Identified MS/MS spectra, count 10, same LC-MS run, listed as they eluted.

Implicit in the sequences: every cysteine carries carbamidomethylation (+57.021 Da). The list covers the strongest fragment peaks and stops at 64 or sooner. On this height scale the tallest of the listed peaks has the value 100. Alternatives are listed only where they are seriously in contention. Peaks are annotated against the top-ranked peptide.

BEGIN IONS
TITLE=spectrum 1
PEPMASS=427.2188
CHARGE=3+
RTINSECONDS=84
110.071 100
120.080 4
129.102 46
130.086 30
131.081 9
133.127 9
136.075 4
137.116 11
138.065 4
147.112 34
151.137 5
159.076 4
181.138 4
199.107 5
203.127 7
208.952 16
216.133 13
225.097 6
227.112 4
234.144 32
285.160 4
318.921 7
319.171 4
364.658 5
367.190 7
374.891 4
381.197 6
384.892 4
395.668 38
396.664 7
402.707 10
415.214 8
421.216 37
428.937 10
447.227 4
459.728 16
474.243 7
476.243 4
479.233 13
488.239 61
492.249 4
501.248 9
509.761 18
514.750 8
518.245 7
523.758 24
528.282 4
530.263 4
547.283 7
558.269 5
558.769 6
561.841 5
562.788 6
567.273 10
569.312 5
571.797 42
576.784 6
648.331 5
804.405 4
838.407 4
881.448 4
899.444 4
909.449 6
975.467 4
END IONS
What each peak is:
- y(1) +K, 147.11
- y(2) +S, 234.14
- y(5) +NGA, 476.24
- y(6) +A, 547.28
- y(7) +T, 648.33
- y(10) +PGP, 899.44
- y(11)++ +R, 528.28
- y(12)++ +S, 571.80
- b(2) +HS, 225.10
- b(3) +R, 381.20
- b(7)++, 367.19
- b(8) +A, 804.41
- b(8)++, 402.71
- b(9)++ +N, 459.73
- b(10) +G, 975.47
- b(10)++, 488.24
- b(11)++ +A, 523.76
- b(12)++ +S, 567.27
- y(1)-H2O, 129.10
- y(1)-NH3, 130.09
- y(2)-H2O, 216.13
- y(10)-H2O, 881.45
- y(12)-H2O++, 562.79
- b(5)-NH3, 518.25
- b(10)-H2O++, 479.23
- b(11)-H2O++, 514.75
- b(12)-H2O++, 558.27
- parent-H2O+++, 421.22
- internal AS-CO, 131.08
- internal AS, 159.08
- internal PT, 199.11
- H immonium, 110.07
- b(12)-H2O++ isotope, 558.77
What it could be:
1. HSRPGPTANGASK	99%

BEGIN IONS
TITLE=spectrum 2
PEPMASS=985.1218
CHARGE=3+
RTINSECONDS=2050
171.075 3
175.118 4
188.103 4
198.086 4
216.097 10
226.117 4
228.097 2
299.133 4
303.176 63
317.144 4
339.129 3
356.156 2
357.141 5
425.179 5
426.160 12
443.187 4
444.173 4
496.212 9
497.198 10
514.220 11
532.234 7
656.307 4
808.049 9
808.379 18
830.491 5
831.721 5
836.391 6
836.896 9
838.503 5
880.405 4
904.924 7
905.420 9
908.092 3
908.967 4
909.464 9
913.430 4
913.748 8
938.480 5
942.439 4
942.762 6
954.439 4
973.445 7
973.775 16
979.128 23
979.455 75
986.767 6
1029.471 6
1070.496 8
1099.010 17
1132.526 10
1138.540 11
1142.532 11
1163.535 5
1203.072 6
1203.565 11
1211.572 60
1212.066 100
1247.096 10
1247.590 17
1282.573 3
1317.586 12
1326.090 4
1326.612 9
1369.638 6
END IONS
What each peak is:
- y(1) +R, 175.12
- y(2) +Q, 303.18
- y(5) +HTD, 656.31
- y(8) +EML, 1029.47
- y(14)++, 836.39
- y(15)++ +H, 904.92
- y(18)++ +PAY, 1070.50
- y(19)++ +G, 1099.01
- y(21)++ +PQ, 1211.57
- y(25)++, 1369.64
- y(25)+++, 913.43
- y(26)+++ +S, 942.44
- b(2) +QS, 216.10
- b(3) +T, 317.14
- b(6) +GSA, 532.23
- b(13), 1282.57
- b(25)++, 1326.09
- b(2)-H2O, 198.09
- b(3)-H2O, 299.13
- b(4)-H2O, 356.16
- b(4)-NH3, 357.14
- b(5)-H2O, 443.19
- b(5)-NH3, 444.17
- b(6)-H2O, 514.22
- b(25)-NH3++, 1317.59
- a(2), 188.10
- internal PQ, 226.12
- y(14)++ isotope, 836.90
- y(15)++ isotope, 905.42
- y(21)++ isotope, 1212.07
What it could be:
1. QSTGSAPQGPAYHGVNRTDEMLHTDQR	99%

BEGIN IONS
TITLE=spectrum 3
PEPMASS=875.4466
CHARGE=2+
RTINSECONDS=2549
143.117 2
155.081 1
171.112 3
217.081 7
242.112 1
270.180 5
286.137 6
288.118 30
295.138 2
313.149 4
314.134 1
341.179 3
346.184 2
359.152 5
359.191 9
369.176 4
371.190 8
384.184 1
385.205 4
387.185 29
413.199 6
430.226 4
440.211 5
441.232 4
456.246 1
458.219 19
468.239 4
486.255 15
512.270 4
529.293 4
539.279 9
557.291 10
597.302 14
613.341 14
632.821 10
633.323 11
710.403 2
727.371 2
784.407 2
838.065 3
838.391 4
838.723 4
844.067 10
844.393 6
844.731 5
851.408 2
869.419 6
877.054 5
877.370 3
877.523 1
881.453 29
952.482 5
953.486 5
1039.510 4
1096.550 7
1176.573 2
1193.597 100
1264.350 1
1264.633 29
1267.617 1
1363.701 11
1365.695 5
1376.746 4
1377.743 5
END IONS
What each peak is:
- y(3) +NGR, 346.18
- y(6) +PGL, 613.34
- y(8) +GN, 784.41
- y(9) +P, 881.45
- y(9)++, 441.23
- y(10) +A, 952.48
- y(12) +GS, 1096.55
- y(13) +P, 1193.60
- y(13)++, 597.30
- y(14) +A, 1264.63
- y(14)++, 632.82
- y(15) +V, 1363.70
- b(2) +TD, 217.08
- b(3) +A, 288.12
- b(4) +V, 387.19
- b(5) +V, 486.26
- b(6) +A, 557.29
- y(13)-NH3, 1176.57
- b(4)-H2O, 369.18
- b(5)-H2O, 468.24
- b(6)-H2O, 539.28
- a(4), 359.19
- a(6), 529.29
- internal AV-CO, 143.12
- internal PG, 155.08
- internal AV, 171.11
- internal PGS, 242.11
- internal AVV, 270.18
- internal DAV, 286.14
- internal APGS, 313.15
- internal DAVV, 385.21
- y(14)++ isotope, 633.32
- y(10) isotope, 953.49
What it could be:
1. TDAVVAPGSAPGNPGLNGR	99%

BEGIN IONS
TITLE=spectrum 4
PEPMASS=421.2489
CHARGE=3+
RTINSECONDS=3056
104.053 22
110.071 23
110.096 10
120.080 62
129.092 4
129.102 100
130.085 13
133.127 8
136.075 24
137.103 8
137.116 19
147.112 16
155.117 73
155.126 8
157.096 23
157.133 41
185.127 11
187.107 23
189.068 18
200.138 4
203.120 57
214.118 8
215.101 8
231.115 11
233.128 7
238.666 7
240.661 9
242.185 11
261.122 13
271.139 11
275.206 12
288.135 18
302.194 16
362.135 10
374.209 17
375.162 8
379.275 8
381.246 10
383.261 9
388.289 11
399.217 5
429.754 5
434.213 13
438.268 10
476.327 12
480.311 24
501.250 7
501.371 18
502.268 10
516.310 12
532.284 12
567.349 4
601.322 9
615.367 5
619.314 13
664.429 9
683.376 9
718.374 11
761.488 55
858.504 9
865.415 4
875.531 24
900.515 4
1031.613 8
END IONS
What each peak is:
- y(1) +K, 147.11
- y(2) +K, 275.21
- y(3) +L, 388.29
- y(4) +I, 501.37
- y(5) +Y, 664.43
- y(6) +P, 761.49
- y(6)++, 381.25
- y(7) +N, 875.53
- y(7)++, 438.27
- y(9) +GV, 1031.61
- y(9)++, 516.31
- b(2) +VM, 231.12
- b(3) +G, 288.14
- b(5) +VN, 501.25
- y(1)-H2O, 129.10
- y(1)-NH3, 130.09
- y(7)-NH3, 858.50
- y(7)-NH3++, 429.75
- a(2), 203.12
- internal GVN, 271.14
- internal NPY, 375.16
- M immonium, 104.05
- Y immonium, 136.08
What it could be:
1. VMGVNPYILKK	99%

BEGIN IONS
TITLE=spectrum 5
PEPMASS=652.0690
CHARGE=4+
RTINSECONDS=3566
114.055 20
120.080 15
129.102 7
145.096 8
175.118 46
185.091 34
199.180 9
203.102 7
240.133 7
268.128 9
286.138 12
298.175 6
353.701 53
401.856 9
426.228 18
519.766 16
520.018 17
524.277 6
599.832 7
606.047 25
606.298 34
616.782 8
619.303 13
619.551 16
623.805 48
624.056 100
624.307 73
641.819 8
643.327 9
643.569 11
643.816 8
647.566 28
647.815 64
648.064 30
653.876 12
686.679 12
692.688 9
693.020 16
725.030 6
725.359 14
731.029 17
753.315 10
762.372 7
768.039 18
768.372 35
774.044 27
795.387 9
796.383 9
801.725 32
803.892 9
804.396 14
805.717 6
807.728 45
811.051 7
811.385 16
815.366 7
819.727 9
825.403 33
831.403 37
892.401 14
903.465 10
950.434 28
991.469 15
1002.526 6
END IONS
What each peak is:
- y(1) +R, 175.12
- y(5)++, 353.70
- y(10)+++, 426.23
- y(14)++, 803.89
- y(18)+++, 692.69
- y(19)+++ +D, 731.03
- y(20)+++ +E, 774.04
- y(21)+++ +T, 807.73
- y(21)++++, 606.05
- y(22)+++ +A, 831.40
- y(22)++++, 623.81
- b(1) +[Acetyl]-A, 114.06
- b(2) +A, 185.09
- b(3) +T, 286.14
- b(18)++, 950.43
- b(22)+++, 811.05
- y(6)-NH3, 804.40
- y(14)-NH3++, 795.39
- b(3)-H2O, 268.13
- parent-H2O++++, 647.57
- parent-NH3++++, 647.82
- F immonium, 120.08
- y(21)++++ isotope, 606.30
- y(22)++++ isotope, 624.06
- y(22)++++ 2nd isotope, 624.31
- parent-NH3++++ isotope, 648.06
- y(18)+++ isotope, 693.02
- b(22)+++ isotope, 811.39
What it could be:
1. [Acetyl]-AATEDERLAGSGEGERLDFLRDR	90%

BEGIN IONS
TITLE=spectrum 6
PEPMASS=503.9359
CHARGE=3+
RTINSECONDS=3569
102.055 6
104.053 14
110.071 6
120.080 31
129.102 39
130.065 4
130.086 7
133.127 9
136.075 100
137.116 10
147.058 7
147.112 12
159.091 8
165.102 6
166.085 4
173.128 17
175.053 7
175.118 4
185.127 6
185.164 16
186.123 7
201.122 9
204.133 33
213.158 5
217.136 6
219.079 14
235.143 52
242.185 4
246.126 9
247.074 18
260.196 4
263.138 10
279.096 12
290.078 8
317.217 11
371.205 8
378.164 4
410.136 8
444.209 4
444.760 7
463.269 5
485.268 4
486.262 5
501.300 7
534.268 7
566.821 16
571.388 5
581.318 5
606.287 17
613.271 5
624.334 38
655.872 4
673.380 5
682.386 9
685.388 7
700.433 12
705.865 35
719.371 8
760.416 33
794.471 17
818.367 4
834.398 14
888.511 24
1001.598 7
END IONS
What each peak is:
- y(1) +K, 147.11
- y(2) +G, 204.13
- y(3) +L, 317.22
- y(6) +ENL, 673.38
- y(7) +S, 760.42
- y(8) +K, 888.51
- y(8)++, 444.76
- y(9) +L, 1001.60
- y(9)++, 501.30
- y(10)++ +M, 566.82
- y(11)++ +D, 624.33
- y(12)++ +Y, 705.87
- b(2) +VY, 263.14
- b(3) +D, 378.16
- y(1)-H2O, 129.10
- y(1)-NH3, 130.09
- y(2)-H2O, 186.12
- a(2), 235.14
- internal DM-CO, 219.08
- internal LK, 242.19
- internal DM, 247.07
- internal YD, 279.10
- internal YDM, 410.14
- internal SENL, 444.21
- E immonium, 102.06
- M immonium, 104.05
- Y immonium, 136.08
What it could be:
1. VYDMLKSENLLGK	99%

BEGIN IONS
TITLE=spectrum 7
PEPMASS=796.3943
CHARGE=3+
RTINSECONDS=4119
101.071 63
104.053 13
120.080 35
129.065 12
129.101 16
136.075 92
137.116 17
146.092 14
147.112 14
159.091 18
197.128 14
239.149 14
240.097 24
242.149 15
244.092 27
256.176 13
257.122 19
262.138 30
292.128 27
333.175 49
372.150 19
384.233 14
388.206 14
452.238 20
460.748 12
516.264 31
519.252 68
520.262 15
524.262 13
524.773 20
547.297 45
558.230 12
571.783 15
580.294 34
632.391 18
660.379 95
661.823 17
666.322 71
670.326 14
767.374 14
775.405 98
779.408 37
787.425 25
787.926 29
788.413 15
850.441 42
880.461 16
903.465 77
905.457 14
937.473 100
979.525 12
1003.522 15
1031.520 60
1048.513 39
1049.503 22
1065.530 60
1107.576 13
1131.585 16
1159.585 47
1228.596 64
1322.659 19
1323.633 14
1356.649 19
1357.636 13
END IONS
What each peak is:
- y(1) +K, 147.11
- y(2) +D, 262.14
- y(3) +A, 333.18
- y(4) +W, 519.25
- y(5) +F, 666.32
- y(6) +L, 779.41
- y(7) +A, 850.44
- y(8) +S, 937.47
- y(9) +Q, 1065.53
- y(10) +Y, 1228.60
- y(11) +Q, 1356.65
- b(2) +VR, 256.18
- b(3) +Q, 384.23
- b(4) +Y, 547.30
- b(5) +L, 660.38
- b(6) +D, 775.41
- b(6)++, 388.21
- b(7) +Q, 903.47
- b(7)++, 452.24
- b(8) +Q, 1031.52
- b(8)++, 516.26
- b(9) +Q, 1159.59
- b(9)++, 580.29
- b(10)++ +Y, 661.82
- y(1)-H2O, 129.10
- y(9)-NH3, 1048.51
- y(9)-H2O++, 524.26
- b(2)-NH3, 239.15
- b(2)-NH3++, 120.08
- b(9)-NH3++, 571.78
- a(8), 1003.52
- a(9), 1131.59
- internal DQ, 244.09
- internal QQ, 257.12
- internal QY, 292.13
- internal DQQ, 372.15
- Q immonium, 101.07
- Y immonium, 136.08
- W immonium, 159.09
What it could be:
1. VRQYLDQQQYQSALFWADK	99%

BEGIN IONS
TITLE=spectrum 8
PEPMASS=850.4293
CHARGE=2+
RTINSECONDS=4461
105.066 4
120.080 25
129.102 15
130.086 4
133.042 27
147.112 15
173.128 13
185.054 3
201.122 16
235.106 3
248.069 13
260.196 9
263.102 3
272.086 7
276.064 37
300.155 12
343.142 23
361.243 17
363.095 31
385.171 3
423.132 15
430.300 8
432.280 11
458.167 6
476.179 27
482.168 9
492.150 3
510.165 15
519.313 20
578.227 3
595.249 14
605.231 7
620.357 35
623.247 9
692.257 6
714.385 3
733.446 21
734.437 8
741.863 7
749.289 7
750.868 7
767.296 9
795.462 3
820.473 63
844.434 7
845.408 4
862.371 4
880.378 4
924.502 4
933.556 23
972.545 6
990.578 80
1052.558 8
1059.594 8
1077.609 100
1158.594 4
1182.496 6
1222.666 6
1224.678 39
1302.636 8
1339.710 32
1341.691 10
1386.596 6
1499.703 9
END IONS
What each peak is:
- y(1) +K, 147.11
- y(2) +L, 260.20
- y(3) +T, 361.24
- y(4) +A, 432.28
- y(5) +S, 519.31
- y(6) +T, 620.36
- y(7) +L, 733.45
- y(8) +S, 820.47
- y(9) +L, 933.56
- y(10) +G, 990.58
- y(11) +S, 1077.61
- y(12) +F, 1224.68
- y(13) +D, 1339.71
- b(2) +LS, 201.12
- b(4) +CD, 476.18
- b(5) +F, 623.25
- b(7) +SG, 767.30
- b(8) +L, 880.38
- y(1)-H2O, 129.10
- y(1)-NH3, 130.09
- y(11)-H2O, 1059.59
- y(14)-NH3++, 741.86
- b(3)-H2O, 343.14
- b(4)-H2O, 458.17
- b(5)-H2O, 605.23
- b(7)-H2O, 749.29
- b(8)-H2O, 862.37
- a(2), 173.13
- a(5), 595.25
- internal FS, 235.11
- internal SC, 248.07
- internal DF, 263.10
- internal CD, 276.06
- internal SCD, 363.10
- internal CDF, 423.13
- internal SCDF, 510.17
- F immonium, 120.08
- C(cam) immonium, 133.04
What it could be:
1. LSCDFSGLSLTSATLK	99%

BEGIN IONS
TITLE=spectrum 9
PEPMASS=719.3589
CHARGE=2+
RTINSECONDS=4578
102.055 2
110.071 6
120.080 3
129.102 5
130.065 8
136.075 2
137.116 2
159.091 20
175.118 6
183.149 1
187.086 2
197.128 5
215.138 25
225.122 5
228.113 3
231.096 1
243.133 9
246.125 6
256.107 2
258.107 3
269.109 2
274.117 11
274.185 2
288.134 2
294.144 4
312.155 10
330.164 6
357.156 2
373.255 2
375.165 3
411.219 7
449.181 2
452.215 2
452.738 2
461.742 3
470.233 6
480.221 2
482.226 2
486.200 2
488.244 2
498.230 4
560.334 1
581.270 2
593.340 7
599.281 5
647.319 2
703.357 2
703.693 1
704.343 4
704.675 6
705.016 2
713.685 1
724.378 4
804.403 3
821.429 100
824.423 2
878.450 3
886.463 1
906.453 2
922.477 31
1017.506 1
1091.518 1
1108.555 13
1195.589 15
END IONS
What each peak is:
- y(1) +R, 175.12
- y(2) +V, 274.19
- y(3) +V, 373.26
- y(5) +GY, 593.34
- y(6) +M, 724.38
- y(7) +P, 821.43
- y(7)++, 411.22
- y(8) +T, 922.48
- y(8)++, 461.74
- y(9) +W, 1108.56
- y(10) +S, 1195.59
- b(2) +EL, 243.13
- b(3) +S, 330.16
- y(7)-NH3, 804.40
- y(8)-H2O++, 452.74
- y(9)-NH3, 1091.52
- b(2)-H2O, 225.12
- b(3)-H2O, 312.16
- b(4)-H2O, 498.23
- b(5)-H2O, 599.28
- a(1), 102.06
- a(2), 215.14
- internal SW-CO, 246.13
- internal SW-H2O, 256.11
- internal SW, 274.12
- internal WT, 288.13
- internal SWT-H2O, 357.16
- internal SWT, 375.17
- internal PMGY, 449.18
- internal PMGYVV, 647.32
- Y immonium, 136.08
- W immonium, 159.09
What it could be:
1. ELSWTPMGYVVR	99%

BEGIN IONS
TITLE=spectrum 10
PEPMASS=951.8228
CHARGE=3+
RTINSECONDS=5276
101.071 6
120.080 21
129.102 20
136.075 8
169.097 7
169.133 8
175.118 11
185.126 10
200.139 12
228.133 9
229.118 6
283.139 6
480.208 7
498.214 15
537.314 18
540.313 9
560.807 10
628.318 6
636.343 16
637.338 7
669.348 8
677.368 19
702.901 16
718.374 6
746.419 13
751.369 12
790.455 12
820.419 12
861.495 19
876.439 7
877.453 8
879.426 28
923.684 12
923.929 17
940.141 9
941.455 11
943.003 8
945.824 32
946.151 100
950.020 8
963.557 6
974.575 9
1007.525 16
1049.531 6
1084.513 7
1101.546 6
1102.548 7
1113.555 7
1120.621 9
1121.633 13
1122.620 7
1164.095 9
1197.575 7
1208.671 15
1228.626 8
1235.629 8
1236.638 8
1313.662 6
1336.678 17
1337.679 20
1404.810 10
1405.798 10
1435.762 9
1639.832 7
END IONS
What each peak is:
- y(1) +R, 175.12
- y(5), 636.34
- y(6) +D, 751.37
- y(7) +Q, 879.43
- y(8) +K, 1007.53
- y(9)++ +L, 560.81
- y(10) +D, 1235.63
- y(11) +T, 1336.68
- y(12) +V, 1435.76
- y(12)++, 718.37
- y(14) +GF, 1639.83
- y(14)++, 820.42
- y(19)++, 1113.56
- y(20)++ +T, 1164.10
- y(23)++ +GNK, 1313.66
- b(2) +QV, 228.13
- b(10)-NH3, 1084.51
- b(11)-NH3, 1197.58
- a(1), 101.07
- a(2), 200.14
- parent-H2O+++, 945.82
- parent-NH3+++, 946.15
- internal AL, 185.13
- internal DL, 229.12
- F immonium, 120.08
- Y immonium, 136.08
- y(10) isotope, 1236.64
- y(11) isotope, 1337.68
What it could be:
1. QVGNKTECALLGFVTDLKQDYQAVR	99%

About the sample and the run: Species sampled: Homo sapiens. The digestion used trypsin. Fragmentation by HCD.